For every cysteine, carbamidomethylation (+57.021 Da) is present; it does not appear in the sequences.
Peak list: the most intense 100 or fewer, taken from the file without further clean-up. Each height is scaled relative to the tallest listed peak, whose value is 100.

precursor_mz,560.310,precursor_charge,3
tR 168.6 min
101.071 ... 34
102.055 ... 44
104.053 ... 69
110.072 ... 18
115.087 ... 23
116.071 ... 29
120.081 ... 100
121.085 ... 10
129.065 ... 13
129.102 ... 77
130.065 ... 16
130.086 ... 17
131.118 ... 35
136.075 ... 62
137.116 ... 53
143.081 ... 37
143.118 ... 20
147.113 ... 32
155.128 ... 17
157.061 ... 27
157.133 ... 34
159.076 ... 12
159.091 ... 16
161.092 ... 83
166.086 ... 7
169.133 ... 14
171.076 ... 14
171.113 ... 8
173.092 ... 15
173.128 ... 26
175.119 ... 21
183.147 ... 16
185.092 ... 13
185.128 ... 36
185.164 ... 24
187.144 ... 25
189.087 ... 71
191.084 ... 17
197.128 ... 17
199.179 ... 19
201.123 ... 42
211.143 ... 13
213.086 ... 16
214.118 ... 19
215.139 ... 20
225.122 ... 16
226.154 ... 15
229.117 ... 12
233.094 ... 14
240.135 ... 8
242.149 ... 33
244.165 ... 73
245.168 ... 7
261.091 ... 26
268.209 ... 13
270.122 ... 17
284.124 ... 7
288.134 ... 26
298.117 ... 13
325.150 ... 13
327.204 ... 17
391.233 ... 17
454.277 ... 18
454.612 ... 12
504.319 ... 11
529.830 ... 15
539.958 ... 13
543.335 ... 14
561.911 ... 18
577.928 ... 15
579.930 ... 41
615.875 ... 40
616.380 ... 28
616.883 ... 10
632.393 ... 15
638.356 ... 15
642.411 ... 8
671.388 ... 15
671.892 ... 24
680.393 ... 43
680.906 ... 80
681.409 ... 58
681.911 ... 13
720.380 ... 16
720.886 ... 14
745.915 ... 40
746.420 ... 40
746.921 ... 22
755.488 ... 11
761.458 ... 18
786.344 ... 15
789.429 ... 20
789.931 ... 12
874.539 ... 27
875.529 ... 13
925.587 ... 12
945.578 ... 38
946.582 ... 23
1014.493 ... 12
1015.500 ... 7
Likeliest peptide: TSMETALALEKLFPK (confidence 99%)
Mods: none | Calculated monoisotopic mass: 1677.9011 Da | Explained intensity: 42% | Bond coverage: 12 of 14 | From protein: F-box only protein 22 (FBXO22, Q8NEZ5) | Observed mass: 1677.908 Da
Identified fragments:
| m/z | ion |
|---|---|
| 147.11 | y1 |
| 244.17 | y2 |
| 391.23 | y3 |
| 504.32 | y4 |
| 761.46 | y6 |
| 874.54 | y7 |
| 945.58 | y8 |
| 529.83 | y9²⁺ |
| 615.88 | y11²⁺ |
| 680.39 | y12²⁺ |
| 745.92 | y13²⁺ |
| 789.43 | y14²⁺ |
| 189.09 | b2 |
| 129.10 | y1-H2O |
| 130.09 | y1-NH3 |
| 226.15 | y2-H2O |
| 671.39 | y12-H2O²⁺ |
| 671.89 | y12-NH3²⁺ |
| 171.08 | b2-H2O |
| 161.09 | a2 |
| 102.06 | imm. E |
| 104.05 | imm. M |
| 120.08 | imm. F |
| 121.09 | imm. F M+1 |
| 245.17 | y2 M+1 |
| 616.38 | y11²⁺ M+1 |
| 616.88 | y11²⁺ M+2 |
| 746.42 | y13²⁺ M+1 |
| 746.92 | y13²⁺ M+2 |
| 789.93 | y14²⁺ M+1 |
| 946.58 | y8 M+1 |

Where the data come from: Source organism: Homo sapiens. Recorded for this sample: material: prostate tissue (FFPE radical prostatectomy); extract: whole cell protein extract, SAX fractionated; method: Super-SILAC spike-in reference, Q Exactive. The proteins underwent trypsin digestion. Spectra were acquired by HCD fragmentation.